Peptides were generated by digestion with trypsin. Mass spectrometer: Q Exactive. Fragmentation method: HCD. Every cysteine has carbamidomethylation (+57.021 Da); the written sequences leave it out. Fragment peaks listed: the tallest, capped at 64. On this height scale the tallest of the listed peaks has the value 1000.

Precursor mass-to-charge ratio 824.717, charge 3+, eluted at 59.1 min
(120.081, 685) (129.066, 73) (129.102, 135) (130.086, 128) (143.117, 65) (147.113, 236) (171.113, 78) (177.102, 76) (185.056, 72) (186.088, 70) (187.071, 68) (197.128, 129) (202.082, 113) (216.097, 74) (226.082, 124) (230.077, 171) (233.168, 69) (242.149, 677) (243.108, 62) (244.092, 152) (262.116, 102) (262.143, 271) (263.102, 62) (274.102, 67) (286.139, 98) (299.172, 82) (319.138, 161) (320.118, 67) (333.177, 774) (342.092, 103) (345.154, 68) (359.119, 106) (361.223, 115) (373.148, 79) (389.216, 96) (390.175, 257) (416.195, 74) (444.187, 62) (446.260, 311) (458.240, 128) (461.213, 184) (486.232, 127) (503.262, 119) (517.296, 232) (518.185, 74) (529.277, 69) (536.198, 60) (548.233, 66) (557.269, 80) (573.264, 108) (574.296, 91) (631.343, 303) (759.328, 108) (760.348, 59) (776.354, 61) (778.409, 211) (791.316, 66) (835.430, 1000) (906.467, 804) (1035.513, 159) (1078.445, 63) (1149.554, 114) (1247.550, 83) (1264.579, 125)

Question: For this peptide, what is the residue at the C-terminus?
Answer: Lysine, K.

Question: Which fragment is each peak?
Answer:
147.113  y1
262.143  y2
333.177  y3
446.260  y4
517.296  y5
631.343  y6
778.409  y7
835.430  y8
906.467  y9
1035.513  y10
1149.554  y11
1264.579  y12
129.066  b2
242.149  b3
389.216  b4
503.262  b5
776.354  b8
129.102  y1-18
130.086  y1-17
1247.550  y12-17
486.232  b5-17
573.264  b6-17
759.328  b8-17
1078.445  b11-17
361.223  a4
143.117  int. GL-28
171.113  int. GL
186.088  int. NA
187.071  int. GE
202.082  int. NS
216.097  int. NE-28
226.082  int. NE-18
230.077  int. DN
244.092  int. NE
262.116  int. FN
263.102  int. FD
274.102  int. SGE
286.139  int. DGL
299.172  int. NAI
319.138  int. GFN
359.119  int. DNE
390.175  int. AGFN
120.081  Imm-F

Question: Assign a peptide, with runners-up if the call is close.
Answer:
1) GALFNSGEFDGLDNEAGFNAIADK 99%